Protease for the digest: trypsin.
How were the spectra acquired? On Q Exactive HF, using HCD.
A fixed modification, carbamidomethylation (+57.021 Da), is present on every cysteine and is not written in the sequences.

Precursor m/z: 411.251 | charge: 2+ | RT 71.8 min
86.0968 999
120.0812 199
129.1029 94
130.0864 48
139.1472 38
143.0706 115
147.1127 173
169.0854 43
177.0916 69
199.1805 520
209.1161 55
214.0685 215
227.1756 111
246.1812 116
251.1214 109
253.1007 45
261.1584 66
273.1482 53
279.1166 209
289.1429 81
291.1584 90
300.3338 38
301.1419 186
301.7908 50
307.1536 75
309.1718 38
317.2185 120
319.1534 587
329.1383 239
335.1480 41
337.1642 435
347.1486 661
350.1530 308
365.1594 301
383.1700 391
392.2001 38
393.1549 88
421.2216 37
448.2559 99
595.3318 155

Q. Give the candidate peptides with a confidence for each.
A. LLFMAVK
Reliability: 0.98

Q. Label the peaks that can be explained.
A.
  86.0968 immonium L/I
  120.0812 immonium F
  129.1029 y1-H2O
  130.0864 y1-NH3
  147.1127 y1
  199.1805 a2
  227.1756 b2
  246.1812 y2
  317.2185 y3
  350.1530 int FMA
  392.2001 int LFM
  448.2559 y4
  595.3318 y5